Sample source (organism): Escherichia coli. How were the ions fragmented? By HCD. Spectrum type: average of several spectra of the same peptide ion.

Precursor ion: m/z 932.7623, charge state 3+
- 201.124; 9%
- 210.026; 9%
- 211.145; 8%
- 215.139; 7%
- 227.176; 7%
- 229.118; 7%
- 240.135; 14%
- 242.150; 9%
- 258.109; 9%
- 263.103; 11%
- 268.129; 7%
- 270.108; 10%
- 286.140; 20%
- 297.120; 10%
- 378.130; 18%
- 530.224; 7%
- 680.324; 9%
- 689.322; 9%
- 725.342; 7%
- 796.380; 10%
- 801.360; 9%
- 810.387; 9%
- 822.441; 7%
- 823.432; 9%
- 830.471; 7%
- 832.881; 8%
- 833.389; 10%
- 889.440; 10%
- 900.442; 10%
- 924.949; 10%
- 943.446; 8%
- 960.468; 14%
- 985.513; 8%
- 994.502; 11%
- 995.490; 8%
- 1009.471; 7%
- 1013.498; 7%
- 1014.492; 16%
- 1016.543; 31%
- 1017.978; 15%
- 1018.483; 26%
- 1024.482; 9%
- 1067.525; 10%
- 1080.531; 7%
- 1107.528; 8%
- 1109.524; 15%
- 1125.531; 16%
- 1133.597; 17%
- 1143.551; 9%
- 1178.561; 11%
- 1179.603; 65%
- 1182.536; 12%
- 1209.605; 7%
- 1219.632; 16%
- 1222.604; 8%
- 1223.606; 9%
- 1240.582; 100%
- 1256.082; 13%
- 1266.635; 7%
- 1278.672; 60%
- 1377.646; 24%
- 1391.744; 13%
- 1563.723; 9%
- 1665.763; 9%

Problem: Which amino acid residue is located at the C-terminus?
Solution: R, arginine.

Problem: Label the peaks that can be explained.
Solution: 725.342 [y6], 796.380 [y7], 943.446 [y8], 1014.492 [y9], 1143.551 [y10], 1240.582 [y11], 1377.646 [y12], 689.322 [y12(2+)], 1563.723 [y13], 832.881 [y14(2+)], 889.440 [y15(2+)], 924.949 [y16(2+)], 960.468 [y17(2+)], 1017.978 [y18(2+)], 1067.525 [y19(2+)], 1182.536 [y21(2+)], 1256.082 [y22(2+)], 286.140 [b3], 1125.531 [y10-H2O], 680.324 [y12-H2O(2+)], 1009.471 [y18-NH3(2+)], 268.129 [b3-H2O], 530.224 [b5-H2O], 215.139 [internal-LT], 258.109 [internal-DAA], 263.103 [internal-FD], 378.130 [internal-FDD], 833.389 [y14(2+) M+1], 1018.483 [y18(2+) M+1]

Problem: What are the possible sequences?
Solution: EGVFDDVDAALTWHPEAFAGMFNTR
Assignment confidence: 99%

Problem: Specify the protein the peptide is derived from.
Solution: p-aminobenzoyl-glutamate hydrolase subunit B (abgB, P76052), residues 158 to 182.